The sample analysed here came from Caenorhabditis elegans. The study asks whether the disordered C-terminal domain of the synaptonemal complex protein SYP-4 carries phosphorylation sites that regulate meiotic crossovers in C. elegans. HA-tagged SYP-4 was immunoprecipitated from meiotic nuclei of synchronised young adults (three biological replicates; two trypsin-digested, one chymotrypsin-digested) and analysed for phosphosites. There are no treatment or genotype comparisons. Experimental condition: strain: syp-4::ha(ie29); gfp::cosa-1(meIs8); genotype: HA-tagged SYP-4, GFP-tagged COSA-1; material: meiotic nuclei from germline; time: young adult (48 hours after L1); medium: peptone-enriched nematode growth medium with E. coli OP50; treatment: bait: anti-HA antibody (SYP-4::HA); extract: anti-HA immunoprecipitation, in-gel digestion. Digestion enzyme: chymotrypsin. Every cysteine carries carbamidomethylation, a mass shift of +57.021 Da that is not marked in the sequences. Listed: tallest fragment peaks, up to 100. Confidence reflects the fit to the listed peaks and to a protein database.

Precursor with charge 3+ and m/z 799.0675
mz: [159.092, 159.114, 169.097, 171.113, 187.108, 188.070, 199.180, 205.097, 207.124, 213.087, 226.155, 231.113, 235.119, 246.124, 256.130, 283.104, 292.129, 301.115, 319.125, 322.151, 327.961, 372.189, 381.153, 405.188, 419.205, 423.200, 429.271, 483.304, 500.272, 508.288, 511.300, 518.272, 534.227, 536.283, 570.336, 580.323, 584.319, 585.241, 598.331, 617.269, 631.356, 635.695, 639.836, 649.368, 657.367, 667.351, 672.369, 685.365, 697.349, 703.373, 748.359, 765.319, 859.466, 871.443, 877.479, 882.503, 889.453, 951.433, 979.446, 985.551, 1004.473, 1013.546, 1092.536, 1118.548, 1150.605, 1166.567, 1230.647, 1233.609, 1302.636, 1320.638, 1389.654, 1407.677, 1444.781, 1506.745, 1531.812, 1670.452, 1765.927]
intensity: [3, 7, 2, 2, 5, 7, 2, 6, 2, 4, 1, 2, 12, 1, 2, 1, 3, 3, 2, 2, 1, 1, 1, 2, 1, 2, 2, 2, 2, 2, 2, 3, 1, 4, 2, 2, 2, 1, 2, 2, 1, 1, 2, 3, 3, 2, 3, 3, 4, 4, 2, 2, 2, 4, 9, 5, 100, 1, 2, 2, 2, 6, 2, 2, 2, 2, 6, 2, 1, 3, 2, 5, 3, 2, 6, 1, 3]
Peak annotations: 205.097: y1; 292.129: y2; 889.453: y8; 1004.473: y9; 1230.647: y11; 672.369: y12++; 1444.781: y13; 1531.812: y14; 1765.927: y16; 187.108: b2; 1506.745: b15; 871.443: y8-H2O; 169.097: b2-H2O; 256.130: b3-H2O; 159.114: a2; 207.124: int(PH-CO); 213.087: int(PD); 235.119: int(PH); 319.125: int(SSGS); 322.151: int(PHS); 423.200: int(PHST); 511.300: int(PRTGV); 534.227: int(PDPHS); 536.283: int(PHSTI); 598.331: int(PRTGVS); 649.368: int(PHSTII); 159.092: Imm-W
What it could be: {"VSSGSPDPHSTIIIDPRTGVSSW": "very likely, 90%"}
Theoretical neutral mass: 2394.1816 Da | Mass error: -0.4 ppm | Matched intensity: 62% | Bonds covered: 10 of 22 | Source protein: Pre-rRNA-processing protein pro-1 (pro-1, Q22006) | Position in protein: 22-44 | Neutral mass: 2394.181 Da | Residues whose order the peaks leave open: V1-S2, S3-D7, P8-H9, P16-S21